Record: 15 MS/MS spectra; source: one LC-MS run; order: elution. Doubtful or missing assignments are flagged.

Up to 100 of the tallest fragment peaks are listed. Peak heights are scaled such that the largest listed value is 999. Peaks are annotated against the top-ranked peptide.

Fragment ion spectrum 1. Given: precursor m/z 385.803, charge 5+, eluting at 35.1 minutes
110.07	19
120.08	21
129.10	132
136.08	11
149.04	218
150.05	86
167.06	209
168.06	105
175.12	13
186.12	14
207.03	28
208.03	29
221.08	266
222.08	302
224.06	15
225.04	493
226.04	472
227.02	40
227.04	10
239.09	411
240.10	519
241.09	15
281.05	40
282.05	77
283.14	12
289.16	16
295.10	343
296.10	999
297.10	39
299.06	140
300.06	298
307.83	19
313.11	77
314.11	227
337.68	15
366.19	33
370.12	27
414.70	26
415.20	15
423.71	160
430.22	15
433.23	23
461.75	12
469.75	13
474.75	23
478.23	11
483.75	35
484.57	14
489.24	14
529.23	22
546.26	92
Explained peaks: 110.07 immonium H; 175.12 y1; 289.16 y2; 337.68 y6++; 366.19 y7++; 414.70 y8-H2O++; 415.20 y8-NH3++; 423.71 y8++; 433.23 b8++; 474.75 b9-H2O++; 483.75 b9++; 489.24 y4; 529.23 y5-NH3; 546.26 y5
Possible peptides:
1) LKDVHTGNTLN[Deamidated]GKGAENR 0.90
Elemental formula: C79H133N27O29
Intensity explained: 8%
Order not shown by the fragments: L1-N8, A15-E16

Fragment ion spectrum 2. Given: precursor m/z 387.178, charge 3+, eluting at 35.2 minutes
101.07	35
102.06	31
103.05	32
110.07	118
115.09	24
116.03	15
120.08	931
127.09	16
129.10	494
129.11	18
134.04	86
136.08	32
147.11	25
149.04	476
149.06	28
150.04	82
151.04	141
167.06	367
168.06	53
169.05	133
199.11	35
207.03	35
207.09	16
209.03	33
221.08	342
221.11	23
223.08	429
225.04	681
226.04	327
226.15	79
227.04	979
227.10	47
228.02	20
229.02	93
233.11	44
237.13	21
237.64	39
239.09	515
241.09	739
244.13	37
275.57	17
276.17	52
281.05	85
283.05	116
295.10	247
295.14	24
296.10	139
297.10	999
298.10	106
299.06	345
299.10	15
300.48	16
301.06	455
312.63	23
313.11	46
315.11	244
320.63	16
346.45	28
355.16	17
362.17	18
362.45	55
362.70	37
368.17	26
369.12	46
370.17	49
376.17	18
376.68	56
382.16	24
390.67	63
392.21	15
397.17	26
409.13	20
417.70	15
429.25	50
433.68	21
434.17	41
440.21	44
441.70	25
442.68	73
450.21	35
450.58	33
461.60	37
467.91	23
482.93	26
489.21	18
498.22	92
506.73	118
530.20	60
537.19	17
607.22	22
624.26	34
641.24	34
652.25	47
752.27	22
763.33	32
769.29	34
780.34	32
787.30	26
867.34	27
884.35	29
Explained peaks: 101.07 immonium Q; 102.06 immonium E; 110.07 immonium H; 116.03 y1-H2O; 120.08 immonium F; 134.04 y1; 233.11 y2; 276.17 b2; 320.63 y5-H2O++; 370.17 y3; 433.68 y7-H2O++; 434.17 y7-NH3++; 442.68 y7++; 498.22 y8-NH3++; 506.73 y8++; 530.20 y4; 641.24 y5-NH3; 769.29 y6-H2O; 787.30 y6; 867.34 y7-NH3; 884.35 y7
Possible peptides:
1) FKPEQC[Carbamidomethyl]HVD 0.95
Elemental formula: C50H74N14O16S
Intensity explained: 16%
Order not shown by the fragments: E4-Q5

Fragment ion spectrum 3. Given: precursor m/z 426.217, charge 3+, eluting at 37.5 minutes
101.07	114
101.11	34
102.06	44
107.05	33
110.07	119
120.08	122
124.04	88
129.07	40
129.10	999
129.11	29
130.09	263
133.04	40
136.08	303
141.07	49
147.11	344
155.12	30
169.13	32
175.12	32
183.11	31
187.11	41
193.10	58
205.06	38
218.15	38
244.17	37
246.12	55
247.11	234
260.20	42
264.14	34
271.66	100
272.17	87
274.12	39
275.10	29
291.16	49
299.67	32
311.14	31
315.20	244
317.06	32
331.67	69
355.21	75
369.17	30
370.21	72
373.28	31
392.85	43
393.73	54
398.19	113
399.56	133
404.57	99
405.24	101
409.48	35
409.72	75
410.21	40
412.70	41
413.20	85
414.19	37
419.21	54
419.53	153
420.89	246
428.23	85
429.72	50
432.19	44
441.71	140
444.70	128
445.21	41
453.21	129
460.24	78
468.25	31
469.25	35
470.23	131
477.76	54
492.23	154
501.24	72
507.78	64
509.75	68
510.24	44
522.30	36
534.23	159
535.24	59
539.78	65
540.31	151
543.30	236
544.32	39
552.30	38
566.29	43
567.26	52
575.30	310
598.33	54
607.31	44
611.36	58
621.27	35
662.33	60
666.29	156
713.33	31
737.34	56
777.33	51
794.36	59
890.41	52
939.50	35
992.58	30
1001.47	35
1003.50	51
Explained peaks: 101.11 a1; 129.11 immonium R; 136.08 immonium Y; 175.12 y1; 272.17 y2; 299.67 y5-CH4SO++; 331.67 y5++; 355.21 y3-CH4SO; 413.20 y6++; 419.21 y3; 441.71 y7++; 460.24 y8-CH4SO++; 492.23 y8++; 534.23 y4; 598.33 y5-CH4SO; 662.33 y5
Possible peptides:
1) KYTGYKDM[Oxidation]PR via the M+2 peak 0.90
Elemental formula: C56H87N15O17S
Intensity explained: 16%
Order not shown by the fragments: K1-Y2

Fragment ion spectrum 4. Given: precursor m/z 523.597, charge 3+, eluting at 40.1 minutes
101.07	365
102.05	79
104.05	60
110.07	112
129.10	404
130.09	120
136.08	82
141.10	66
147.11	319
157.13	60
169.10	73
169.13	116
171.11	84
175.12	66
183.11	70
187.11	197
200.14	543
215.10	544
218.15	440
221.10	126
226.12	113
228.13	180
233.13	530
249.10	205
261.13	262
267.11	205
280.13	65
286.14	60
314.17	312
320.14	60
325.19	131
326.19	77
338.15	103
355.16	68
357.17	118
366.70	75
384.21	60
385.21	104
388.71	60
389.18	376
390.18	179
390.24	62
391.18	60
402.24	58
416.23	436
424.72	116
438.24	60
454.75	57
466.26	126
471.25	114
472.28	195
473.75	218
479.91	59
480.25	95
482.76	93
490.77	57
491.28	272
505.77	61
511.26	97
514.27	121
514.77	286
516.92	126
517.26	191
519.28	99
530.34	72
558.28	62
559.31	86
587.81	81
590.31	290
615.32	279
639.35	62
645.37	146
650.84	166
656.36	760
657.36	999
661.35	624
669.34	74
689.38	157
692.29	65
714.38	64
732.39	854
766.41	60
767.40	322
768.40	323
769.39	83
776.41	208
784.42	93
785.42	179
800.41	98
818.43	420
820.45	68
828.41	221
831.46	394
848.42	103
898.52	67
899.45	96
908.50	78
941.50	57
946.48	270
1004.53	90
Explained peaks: 101.07 immonium Q; 102.05 a1; 104.05 immonium M; 110.07 immonium H; 175.12 y1; 249.10 b2-H2O; 267.11 b2; 320.14 b3-H2O; 338.15 b3; 388.71 y6++; 402.24 y3; 438.24 y7++; 479.91 y12+++; 480.25 y12+++ isotope; 516.92 precursor-H2O+++; 517.26 precursor-NH3+++; 530.34 y4; 558.28 y9-NH3++; 615.32 y10++; 645.37 y5; 650.84 y11++; 692.29 b6; 776.41 y6; 1004.53 y8
Possible peptides:
1) EHAPQEVMDKVQR via the M+2 peak 0.90
Elemental formula: C65H107N21O22S
Intensity explained: 16%
Order not shown by the fragments: P4-Q5, V11-Q12

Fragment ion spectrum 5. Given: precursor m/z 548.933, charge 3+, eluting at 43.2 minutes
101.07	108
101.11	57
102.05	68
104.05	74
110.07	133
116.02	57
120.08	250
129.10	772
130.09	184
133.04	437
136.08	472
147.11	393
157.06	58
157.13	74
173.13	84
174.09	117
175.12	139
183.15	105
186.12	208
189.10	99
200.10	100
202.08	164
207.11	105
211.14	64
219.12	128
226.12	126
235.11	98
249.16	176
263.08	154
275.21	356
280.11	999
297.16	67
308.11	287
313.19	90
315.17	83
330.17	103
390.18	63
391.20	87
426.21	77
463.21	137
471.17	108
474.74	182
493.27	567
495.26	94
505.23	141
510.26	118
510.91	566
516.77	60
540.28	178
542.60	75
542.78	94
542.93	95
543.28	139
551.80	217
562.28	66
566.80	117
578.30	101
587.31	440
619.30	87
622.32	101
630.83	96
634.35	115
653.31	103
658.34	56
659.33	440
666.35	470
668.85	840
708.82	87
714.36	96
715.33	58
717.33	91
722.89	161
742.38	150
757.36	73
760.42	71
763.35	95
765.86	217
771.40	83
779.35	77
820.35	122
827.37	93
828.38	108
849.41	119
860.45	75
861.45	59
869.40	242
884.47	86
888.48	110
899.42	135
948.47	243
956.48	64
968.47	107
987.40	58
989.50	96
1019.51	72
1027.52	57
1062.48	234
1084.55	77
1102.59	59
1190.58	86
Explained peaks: 101.07 immonium Q; 101.11 immonium K; 102.05 immonium E; 120.08 immonium F; 129.10 y1-H2O; 130.09 y1-NH3; 133.04 a1; 136.08 immonium Y; 147.11 y1; 275.21 y2; 280.11 a2; 308.11 b2; 315.17 int ADK; 471.17 b3; 495.26 y8++; 542.60 precursor-H2O+++; 542.93 precursor-NH3+++; 551.80 y9++; 587.31 y10++; 668.85 y11++; 742.38 y12++; 860.45 y7; 989.50 y8; 1102.59 y9
Possible peptides:
1) C[Carbamidomethyl]FYALEQDRADKK via the M+1 peak 0.99
Elemental formula: C71H110N20O23S
Intensity explained: 41%
Order not shown by the fragments: Q7-D11

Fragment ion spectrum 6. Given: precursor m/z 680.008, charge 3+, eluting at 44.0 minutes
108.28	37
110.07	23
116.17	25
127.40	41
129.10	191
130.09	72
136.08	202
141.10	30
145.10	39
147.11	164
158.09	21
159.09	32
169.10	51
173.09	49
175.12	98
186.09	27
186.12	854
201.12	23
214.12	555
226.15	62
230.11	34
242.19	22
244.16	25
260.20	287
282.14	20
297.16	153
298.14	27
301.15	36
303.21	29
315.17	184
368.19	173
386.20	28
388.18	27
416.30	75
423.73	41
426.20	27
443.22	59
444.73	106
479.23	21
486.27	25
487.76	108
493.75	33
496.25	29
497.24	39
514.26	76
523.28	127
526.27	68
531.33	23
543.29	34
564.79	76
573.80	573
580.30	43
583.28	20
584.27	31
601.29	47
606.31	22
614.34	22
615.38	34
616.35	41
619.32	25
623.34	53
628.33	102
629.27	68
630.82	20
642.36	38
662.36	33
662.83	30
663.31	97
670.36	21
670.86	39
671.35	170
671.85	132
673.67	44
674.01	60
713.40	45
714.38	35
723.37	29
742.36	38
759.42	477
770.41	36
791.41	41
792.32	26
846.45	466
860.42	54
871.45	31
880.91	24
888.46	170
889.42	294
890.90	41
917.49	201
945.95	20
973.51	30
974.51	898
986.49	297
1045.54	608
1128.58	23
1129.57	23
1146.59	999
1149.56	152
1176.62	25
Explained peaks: 129.10 y1-H2O; 130.09 y1-NH3; 136.08 immonium Y; 147.11 y1; 186.12 b3++; 230.11 int AGT; 242.19 y2-H2O; 260.20 y2; 444.73 y8++; 493.75 b10++; 526.27 y9++; 543.29 b5; 629.27 int PKAC[Carbamidomethyl]GD; 642.36 b6; 663.31 y6; 673.67 precursor-H2O+++; 674.01 precursor-NH3+++; 713.40 b7; 723.37 b14++; 770.41 b8; 791.41 y7; 880.91 b17-NH3++; 888.46 y8; 889.42 b17++; 945.95 b18++; 986.49 b10; 1149.56 b11
Possible peptides:
1) ITRGDVAGTDYPKAC[Carbamidomethyl]GDLK via the M+1 peak 0.99
Elemental formula: C86H141N25O30S
Intensity explained: 30%
Order not shown by the fragments: I1-R3, G4-D5, T9-D10, C15-D17

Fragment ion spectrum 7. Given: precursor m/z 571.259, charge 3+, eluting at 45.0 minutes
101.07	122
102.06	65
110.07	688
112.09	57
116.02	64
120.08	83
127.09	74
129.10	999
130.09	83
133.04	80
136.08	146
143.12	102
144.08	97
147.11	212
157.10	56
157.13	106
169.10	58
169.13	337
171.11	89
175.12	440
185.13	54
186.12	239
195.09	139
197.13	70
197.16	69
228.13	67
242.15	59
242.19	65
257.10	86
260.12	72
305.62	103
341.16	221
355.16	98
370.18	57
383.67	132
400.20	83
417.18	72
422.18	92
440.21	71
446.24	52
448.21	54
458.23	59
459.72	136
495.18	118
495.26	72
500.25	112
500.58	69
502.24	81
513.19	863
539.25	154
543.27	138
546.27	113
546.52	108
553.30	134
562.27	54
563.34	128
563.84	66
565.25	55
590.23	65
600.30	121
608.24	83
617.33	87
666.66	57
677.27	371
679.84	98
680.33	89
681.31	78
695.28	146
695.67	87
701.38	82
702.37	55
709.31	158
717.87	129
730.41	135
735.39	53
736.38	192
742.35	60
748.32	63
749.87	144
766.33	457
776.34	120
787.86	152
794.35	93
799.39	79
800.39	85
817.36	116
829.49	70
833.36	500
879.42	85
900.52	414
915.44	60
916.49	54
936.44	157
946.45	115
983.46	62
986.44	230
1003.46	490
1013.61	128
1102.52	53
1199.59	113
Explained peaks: 110.07 immonium H; 112.09 immonium R-NH3; 129.10 int VG-CO; 133.04 immonium C(cam); 143.12 int GL-CO; 157.10 int VG; 169.10 int VS[Dehydrated]; 169.13 int PV-CO; 171.11 int GL; 175.12 y1; 195.09 b2; 197.13 int PV; 228.13 int GLG; 257.10 b5++; 305.62 b6++; 355.16 b7++; 383.67 b8++; 417.18 y8++; 440.21 b9++; 448.21 y4; 459.72 b10-H2O++; 495.18 b5-H2O; 502.24 y10++; 513.19 b5; 565.25 precursor-H2O+++; 590.23 y5-H2O; 600.30 y12++; 608.24 y5; 677.27 y6; 681.31 a7; 709.31 b7; 748.32 b8-H2O; 766.33 b8; 776.34 y7; 787.86 y16++; 833.36 y8; 879.42 b9; 936.44 b10; 946.45 y9; 986.44 y10-NH3; 1003.46 y10; 1102.52 y11; 1199.59 y12
Possible peptides:
1) HGASC[Carbamidomethyl]PVGLGVS[Dehydrated]C[Carbamidomethyl]SADR 0.70
2) HGASC[Carbamidomethyl]PVGLGVSC[Carbamidomethyl]SAD[Dehydrated]R 0.10
3) HGASC[Carbamidomethyl]PVGLGVSC[Carbamidomethyl]S[Dehydrated]ADR 0.05

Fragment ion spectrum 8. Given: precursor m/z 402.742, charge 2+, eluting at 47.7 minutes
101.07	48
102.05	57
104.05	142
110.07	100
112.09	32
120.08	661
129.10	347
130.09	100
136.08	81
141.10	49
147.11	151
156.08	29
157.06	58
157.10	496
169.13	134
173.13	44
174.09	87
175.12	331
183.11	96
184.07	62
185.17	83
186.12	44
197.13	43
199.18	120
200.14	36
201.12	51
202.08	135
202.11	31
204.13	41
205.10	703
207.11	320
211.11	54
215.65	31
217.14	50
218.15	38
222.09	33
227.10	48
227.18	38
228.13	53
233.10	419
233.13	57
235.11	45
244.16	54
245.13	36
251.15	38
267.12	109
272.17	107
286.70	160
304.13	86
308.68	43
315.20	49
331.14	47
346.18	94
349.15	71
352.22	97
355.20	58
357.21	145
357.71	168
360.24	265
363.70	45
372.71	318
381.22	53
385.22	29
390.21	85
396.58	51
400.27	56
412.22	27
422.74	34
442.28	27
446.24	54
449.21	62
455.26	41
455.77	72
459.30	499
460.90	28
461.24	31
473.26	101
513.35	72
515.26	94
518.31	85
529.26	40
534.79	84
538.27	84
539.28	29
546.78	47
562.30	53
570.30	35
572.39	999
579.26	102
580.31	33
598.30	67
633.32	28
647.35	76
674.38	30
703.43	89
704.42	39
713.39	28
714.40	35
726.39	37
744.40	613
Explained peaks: 104.05 immonium M; 112.09 immonium R-NH3; 175.12 y1; 205.10 a2; 233.10 b2; 286.70 y5++; 346.18 b3; 352.22 y6++; 360.24 y3; 442.28 y4-NH3; 459.30 y4; 572.39 y5; 703.43 y6
Possible peptides:
1) TMLVGKR 0.95
Elemental formula: C34H65N11O9S
Intensity explained: 33%
Order not shown by the fragments: G5-K6

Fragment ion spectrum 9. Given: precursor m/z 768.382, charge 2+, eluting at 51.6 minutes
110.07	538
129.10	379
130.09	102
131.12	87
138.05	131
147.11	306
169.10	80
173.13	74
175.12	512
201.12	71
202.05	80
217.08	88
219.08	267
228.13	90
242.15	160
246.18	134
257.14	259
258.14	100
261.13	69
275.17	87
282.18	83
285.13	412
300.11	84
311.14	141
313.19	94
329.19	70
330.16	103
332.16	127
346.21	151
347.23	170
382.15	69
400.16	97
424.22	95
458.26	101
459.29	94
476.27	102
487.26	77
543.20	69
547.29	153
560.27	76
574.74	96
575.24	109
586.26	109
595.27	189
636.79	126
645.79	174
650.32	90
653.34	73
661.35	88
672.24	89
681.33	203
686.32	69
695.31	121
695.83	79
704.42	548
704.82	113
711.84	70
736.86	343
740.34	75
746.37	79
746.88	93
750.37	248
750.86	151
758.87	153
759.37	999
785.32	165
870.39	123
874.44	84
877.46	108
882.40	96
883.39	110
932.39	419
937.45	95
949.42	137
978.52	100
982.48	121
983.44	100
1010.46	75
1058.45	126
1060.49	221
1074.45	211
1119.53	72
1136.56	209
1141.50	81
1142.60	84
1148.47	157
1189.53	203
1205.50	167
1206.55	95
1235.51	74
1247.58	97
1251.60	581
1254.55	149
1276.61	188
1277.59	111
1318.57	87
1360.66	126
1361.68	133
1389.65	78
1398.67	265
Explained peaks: 129.10 y1-H2O; 130.09 y1-NH3; 147.11 y1; 246.18 y2; 300.11 b2; 330.16 int ETV; 347.23 y3; 458.26 y4-H2O; 476.27 y4; 543.20 b4; 586.26 b9-H2O++; 595.27 b9++; 636.79 b10-H2O++; 645.79 b10++; 672.24 b5; 686.32 b11-H2O++; 759.37 precursor-H2O++; 785.32 b6; 932.39 b7; 1060.49 b8; 1189.53 b9; 1389.65 b11
Possible peptides:
1) C[Pyro-carbamidomethyl]RNEELFKETVK 0.75

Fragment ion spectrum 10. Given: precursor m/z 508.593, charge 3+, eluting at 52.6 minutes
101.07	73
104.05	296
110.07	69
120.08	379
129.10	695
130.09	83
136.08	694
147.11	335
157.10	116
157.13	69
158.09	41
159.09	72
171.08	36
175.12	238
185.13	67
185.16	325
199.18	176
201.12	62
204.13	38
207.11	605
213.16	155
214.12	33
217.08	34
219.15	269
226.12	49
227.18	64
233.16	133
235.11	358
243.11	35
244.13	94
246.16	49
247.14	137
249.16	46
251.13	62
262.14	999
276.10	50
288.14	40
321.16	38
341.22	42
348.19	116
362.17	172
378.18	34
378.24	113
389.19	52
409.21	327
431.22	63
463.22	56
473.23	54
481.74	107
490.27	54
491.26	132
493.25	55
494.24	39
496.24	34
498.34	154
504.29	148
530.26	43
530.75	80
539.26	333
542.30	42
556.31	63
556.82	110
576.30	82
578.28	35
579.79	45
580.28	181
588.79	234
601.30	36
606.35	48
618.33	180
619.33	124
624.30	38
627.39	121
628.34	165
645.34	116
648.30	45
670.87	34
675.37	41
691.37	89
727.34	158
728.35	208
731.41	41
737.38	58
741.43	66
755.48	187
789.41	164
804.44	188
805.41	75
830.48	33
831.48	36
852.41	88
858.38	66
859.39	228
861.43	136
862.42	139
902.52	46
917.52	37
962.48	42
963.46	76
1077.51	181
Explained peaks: 136.08 immonium Y; 158.09 y1-NH3; 159.09 immonium W; 175.12 y1; 207.11 a2; 235.11 b2; 348.19 b3; 431.22 y8++; 473.23 y9-NH3++; 481.74 y9++; 504.29 y5; 530.26 y10-H2O++; 530.75 y10-NH3++; 539.26 y10++; 579.79 y11-H2O++; 580.28 y11-NH3++; 588.79 y11++; 601.30 y6-NH3; 618.33 y6; 645.34 y12++; 861.43 y8; 962.48 y9; 1077.51 b10
Possible peptides:
1) AYLVN[Deamidated]TGWNGSGKR 0.98
Elemental formula: C67H102N20O21
Intensity explained: 31%
Order not shown by the fragments: A1-Y2, G7-W8, S11-K13

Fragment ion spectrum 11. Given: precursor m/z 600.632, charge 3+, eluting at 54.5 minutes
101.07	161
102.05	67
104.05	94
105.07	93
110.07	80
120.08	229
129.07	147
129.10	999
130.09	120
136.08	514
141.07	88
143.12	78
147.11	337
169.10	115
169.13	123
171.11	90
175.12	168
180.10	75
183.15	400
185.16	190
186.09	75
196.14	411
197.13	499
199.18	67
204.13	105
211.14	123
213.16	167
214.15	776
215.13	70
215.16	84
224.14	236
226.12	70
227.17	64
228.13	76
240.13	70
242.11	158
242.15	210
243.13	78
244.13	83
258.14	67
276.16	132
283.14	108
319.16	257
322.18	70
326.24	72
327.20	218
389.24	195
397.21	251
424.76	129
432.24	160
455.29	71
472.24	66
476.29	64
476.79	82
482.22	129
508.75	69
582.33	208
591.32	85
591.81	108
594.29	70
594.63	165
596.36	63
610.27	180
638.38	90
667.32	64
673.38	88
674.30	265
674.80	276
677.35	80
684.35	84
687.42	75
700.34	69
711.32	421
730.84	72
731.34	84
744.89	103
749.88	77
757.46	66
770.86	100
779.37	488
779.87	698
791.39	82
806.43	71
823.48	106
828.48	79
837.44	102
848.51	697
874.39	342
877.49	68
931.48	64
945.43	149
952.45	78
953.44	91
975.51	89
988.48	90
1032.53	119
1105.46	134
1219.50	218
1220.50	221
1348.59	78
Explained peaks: 101.07 a1; 120.08 immonium F; 136.08 immonium Y; 175.12 y1; 214.15 a2; 224.14 b2-H2O; 242.15 b2; 322.18 y2; 482.22 y3; 594.29 precursor-H2O+++; 594.63 precursor-H2O+++ isotope; 610.27 y4; 674.30 y10++; 674.80 y10++ isotope; 684.35 int PIKNC[Carbamidomethyl]A; 711.32 y5; 730.84 y11++; 770.86 y12-NH3++; 779.37 y12++; 779.87 y12++ isotope; 874.39 y6; 945.43 y7; 1105.46 y8; 1219.50 y9; 1220.50 y9 isotope
Possible peptides:
1) QLPIKNC[Carbamidomethyl]AYTQC[Carbamidomethyl]FR via the M+1 peak 0.99
Elemental formula: C78H123N23O22S2
Intensity explained: 38%
Order not shown by the fragments: Q1-L2

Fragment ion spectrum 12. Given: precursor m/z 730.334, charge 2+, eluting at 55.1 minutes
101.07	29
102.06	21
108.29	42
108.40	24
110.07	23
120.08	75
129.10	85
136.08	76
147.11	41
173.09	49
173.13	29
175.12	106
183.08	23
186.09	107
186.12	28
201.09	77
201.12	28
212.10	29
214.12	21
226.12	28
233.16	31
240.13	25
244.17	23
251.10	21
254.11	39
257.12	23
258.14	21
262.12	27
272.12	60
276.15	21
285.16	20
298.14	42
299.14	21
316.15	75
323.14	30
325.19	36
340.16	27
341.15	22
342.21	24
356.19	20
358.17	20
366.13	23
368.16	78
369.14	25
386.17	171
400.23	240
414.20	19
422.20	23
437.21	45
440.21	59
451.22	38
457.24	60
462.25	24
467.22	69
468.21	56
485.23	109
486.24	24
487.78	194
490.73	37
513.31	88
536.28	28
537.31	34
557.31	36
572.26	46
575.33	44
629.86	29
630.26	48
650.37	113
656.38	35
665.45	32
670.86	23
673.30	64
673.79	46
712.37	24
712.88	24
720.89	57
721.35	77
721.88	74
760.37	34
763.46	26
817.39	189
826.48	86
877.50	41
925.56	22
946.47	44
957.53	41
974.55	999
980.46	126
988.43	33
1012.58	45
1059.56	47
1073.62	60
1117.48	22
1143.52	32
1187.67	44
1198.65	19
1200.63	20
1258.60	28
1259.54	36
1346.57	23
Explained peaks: 110.07 immonium H; 120.08 immonium F; 136.08 immonium Y; 173.13 a2; 175.12 y1; 201.12 b2; 298.14 b3-H2O; 316.15 b3; 437.21 y3; 490.73 y8++; 536.28 y4; 572.26 y9++; 760.37 y6; 817.39 y7; 980.46 y8; 1143.52 y9
Possible peptides:
1) LSDYYGSHVFDR via the M+1 peak 0.99
Elemental formula: C66H91N17O21
Intensity explained: 17%
Order not shown by the fragments: L1-S2, S7-H8, F10-D11

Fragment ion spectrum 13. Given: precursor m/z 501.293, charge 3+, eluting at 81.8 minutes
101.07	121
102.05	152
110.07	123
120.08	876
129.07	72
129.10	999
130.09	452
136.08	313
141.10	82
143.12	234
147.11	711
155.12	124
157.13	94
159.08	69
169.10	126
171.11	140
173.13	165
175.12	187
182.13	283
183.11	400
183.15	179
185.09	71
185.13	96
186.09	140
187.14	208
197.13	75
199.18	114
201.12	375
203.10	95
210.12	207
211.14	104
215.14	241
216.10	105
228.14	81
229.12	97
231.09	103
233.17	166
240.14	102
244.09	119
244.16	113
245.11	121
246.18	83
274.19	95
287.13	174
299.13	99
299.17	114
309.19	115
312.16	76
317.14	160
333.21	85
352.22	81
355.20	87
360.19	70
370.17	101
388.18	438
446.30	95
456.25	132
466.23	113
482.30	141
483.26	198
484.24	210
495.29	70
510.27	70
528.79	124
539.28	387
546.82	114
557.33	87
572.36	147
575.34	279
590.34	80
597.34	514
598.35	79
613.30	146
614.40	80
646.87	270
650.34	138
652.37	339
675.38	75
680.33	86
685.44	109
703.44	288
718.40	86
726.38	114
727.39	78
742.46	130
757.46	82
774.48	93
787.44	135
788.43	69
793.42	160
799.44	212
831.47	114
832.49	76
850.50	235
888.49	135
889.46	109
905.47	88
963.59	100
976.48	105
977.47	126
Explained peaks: 101.07 a1; 102.05 immonium E; 120.08 immonium F; 129.10 y1-H2O; 130.09 y1-NH3; 147.11 y1; 210.12 b2-H2O; 215.14 y4-NH3++; 228.14 b2; 246.18 y2; 309.19 b3-H2O; 312.16 int VT[Dehydrated]E; 333.21 y3; 352.22 y6++; 446.30 y4; 482.30 y8++; 495.29 precursor-H2O+++; 528.79 b9++; 539.28 b5; 546.82 y9++; 557.33 y5-H2O; 575.34 y5; 652.37 b6; 703.44 y6; 799.44 b7; 832.49 y7-H2O; 850.50 y7; 963.59 y8
Possible peptides:
1) QVVT[Dehydrated]ELFKEISVK 0.30

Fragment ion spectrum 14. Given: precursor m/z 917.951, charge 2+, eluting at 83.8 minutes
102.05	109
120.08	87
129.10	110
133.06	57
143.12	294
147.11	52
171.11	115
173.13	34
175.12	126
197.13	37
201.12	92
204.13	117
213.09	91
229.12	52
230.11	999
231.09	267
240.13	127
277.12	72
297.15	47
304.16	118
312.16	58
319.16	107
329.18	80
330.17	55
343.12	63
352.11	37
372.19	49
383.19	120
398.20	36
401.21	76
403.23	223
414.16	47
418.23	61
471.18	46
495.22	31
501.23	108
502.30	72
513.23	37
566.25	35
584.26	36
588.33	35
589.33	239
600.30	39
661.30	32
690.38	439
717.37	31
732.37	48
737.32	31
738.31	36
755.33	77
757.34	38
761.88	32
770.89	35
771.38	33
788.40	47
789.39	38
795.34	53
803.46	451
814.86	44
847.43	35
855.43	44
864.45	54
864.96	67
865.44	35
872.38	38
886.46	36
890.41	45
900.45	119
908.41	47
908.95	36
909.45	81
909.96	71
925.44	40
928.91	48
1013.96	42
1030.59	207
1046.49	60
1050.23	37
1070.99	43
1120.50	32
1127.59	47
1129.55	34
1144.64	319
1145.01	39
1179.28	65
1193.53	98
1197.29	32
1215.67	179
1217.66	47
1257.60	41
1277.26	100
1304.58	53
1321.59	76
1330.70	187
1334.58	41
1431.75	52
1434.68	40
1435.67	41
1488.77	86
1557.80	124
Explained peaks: 129.10 y1-H2O; 147.11 y1; 201.12 a2; 229.12 b2; 312.16 b3-H2O; 330.17 b3; 383.19 b4-H2O; 401.21 b4; 588.33 y5; 661.30 y11++; 717.37 y6; 771.38 b7-H2O; 788.40 y7; 789.39 b7; 908.95 precursor-H2O++; 1046.49 y9; 1193.53 y10; 1257.60 y11-CH4SO; 1304.58 y11-NH3; 1321.59 y11; 1434.68 y12; 1435.67 y12 isotope
Possible peptides:
1) DITALQM[Oxidation]EEAEAEQLK 0.90
Elemental formula: C76H127N19O31S
Intensity explained: 14%
Order not shown by the fragments: D1-I2, A12-L15

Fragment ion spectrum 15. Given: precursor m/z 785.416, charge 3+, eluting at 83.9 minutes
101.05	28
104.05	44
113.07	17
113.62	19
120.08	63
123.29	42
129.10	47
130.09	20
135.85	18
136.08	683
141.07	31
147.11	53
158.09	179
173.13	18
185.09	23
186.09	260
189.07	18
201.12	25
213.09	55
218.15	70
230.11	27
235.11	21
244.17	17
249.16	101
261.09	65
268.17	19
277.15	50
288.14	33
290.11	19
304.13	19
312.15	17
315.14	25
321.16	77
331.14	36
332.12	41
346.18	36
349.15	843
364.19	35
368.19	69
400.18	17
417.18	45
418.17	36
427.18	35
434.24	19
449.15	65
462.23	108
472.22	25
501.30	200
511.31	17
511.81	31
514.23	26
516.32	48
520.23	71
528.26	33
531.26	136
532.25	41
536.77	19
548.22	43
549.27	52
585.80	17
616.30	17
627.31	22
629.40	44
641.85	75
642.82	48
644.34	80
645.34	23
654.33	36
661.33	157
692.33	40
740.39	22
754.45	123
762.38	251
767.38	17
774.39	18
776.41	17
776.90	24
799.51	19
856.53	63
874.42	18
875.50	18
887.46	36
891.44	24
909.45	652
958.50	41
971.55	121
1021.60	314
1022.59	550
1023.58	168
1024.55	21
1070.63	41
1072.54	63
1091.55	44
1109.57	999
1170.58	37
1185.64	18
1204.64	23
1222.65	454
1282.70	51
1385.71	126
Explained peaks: 120.08 immonium F; 129.10 y1-H2O; 130.09 y1-NH3; 147.11 y1; 185.09 b2; 516.32 y6; 528.26 b10-NH3++; 536.77 b10++; 627.31 b6; 629.40 y7; 641.85 y14++; 642.82 b12++; 740.39 b7; 799.51 y9; 856.53 y10; 887.46 b8; 958.50 b9; 971.55 y11; 1070.63 y12; 1072.54 b10; 1185.64 y13; 1282.70 y14
Possible peptides:
1) PSNAKELFANPDVDGGLIGGAALK 0.90
Elemental formula: C104H168N28O34
Intensity explained: 10%
Order not shown by the fragments: P1-S2, N3-E6, G16-L17, G19-L23

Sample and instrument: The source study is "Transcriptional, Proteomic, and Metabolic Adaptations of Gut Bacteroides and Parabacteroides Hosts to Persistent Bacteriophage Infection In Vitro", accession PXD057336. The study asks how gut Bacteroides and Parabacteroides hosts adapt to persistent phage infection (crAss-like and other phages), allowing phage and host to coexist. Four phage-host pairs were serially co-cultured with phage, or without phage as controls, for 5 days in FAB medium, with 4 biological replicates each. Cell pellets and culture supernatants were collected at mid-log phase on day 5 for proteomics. Proteins were proteolysed with trypsin. Instrument: Orbitrap Exploris 480, HCD.